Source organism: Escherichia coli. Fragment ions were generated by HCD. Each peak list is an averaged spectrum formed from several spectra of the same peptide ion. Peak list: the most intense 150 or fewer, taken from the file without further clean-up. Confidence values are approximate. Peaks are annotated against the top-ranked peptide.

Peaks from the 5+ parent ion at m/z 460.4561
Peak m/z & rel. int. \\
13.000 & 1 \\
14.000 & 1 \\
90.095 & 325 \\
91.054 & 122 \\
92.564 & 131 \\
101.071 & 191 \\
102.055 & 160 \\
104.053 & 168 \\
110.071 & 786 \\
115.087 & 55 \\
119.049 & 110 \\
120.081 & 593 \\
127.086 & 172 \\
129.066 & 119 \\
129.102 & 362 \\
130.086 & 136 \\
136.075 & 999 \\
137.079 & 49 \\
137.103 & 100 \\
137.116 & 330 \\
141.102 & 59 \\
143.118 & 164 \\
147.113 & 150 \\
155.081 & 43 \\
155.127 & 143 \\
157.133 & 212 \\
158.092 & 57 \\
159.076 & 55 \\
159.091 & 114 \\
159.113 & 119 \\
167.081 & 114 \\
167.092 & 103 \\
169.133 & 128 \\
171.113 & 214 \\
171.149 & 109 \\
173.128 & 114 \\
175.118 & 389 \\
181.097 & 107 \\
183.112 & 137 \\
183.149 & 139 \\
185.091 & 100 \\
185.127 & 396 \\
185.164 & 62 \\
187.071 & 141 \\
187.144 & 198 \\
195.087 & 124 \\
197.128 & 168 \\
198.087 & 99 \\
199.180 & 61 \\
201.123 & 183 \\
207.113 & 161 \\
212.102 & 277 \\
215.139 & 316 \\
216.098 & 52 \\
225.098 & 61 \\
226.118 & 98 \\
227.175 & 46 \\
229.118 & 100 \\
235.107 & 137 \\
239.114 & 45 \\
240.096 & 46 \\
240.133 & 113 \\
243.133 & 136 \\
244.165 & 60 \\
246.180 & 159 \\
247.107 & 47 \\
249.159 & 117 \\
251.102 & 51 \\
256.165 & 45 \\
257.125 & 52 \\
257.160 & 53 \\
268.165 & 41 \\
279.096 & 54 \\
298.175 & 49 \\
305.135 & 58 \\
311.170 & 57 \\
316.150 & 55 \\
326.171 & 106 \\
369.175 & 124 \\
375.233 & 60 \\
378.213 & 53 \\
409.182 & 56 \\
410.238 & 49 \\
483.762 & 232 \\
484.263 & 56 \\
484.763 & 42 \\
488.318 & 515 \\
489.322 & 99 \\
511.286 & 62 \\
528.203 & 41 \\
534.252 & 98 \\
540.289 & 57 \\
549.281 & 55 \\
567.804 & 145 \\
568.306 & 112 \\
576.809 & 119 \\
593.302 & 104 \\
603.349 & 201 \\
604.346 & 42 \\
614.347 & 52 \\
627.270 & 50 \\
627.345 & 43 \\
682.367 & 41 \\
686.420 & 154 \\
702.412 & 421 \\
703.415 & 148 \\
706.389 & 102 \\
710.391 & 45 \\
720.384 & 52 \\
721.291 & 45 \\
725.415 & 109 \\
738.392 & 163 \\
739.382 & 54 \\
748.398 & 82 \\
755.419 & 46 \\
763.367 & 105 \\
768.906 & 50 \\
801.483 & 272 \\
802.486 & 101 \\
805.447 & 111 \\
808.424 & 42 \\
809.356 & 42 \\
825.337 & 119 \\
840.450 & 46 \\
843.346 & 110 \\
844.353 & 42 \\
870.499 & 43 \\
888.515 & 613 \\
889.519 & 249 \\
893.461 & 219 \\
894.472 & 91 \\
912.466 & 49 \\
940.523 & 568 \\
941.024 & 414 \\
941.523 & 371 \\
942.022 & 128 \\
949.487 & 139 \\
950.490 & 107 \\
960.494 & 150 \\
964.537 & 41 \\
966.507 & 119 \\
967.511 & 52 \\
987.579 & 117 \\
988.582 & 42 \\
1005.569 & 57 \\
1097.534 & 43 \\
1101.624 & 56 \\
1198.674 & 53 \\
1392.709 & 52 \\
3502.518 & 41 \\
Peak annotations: immonium M 104.053 | immonium F 120.081 | y1-NH3 158.092 | y1 175.118 | a2 187.144 | b2-H2O 197.128 | b2 215.139 | a3 244.165 | y2-NH3 257.160 | int VPT 298.175 | int PNV 311.170 | y3 375.233 | y4 488.318 | y4 13C 489.322 | y5 603.349 | y5 13C 604.346 | y6 702.412 | y6 13C 703.415 | y7 801.483 | y7 13C 802.486 | y8-H2O 870.499 | y8 888.515 | y8 13C 889.519 | y17²⁺ 940.523 | y17²⁺ 13C 941.024 | y17²⁺ 13C2 941.523 | y17²⁺ 13C3 942.022 | y9 987.579 | y9 13C 988.582 | y10 1101.624 | y11 1198.674
Likeliest peptide: LTGM(+15.99)AFR(+10.01)VPTPNVSVVDLTVR
Estimated confidence: high, 99%
PTMs: oxidation on M4 and a heavy SILAC label on R7; Formula: C95[13C]6H170N24[15N]4O30S; Calculated mass: 2297.2441 Da; Bonds covered: 12 of 20; Protein match: Glyceraldehyde-3-phosphate dehydrogenase A (gapA, P0A9B2); Residues: 226-246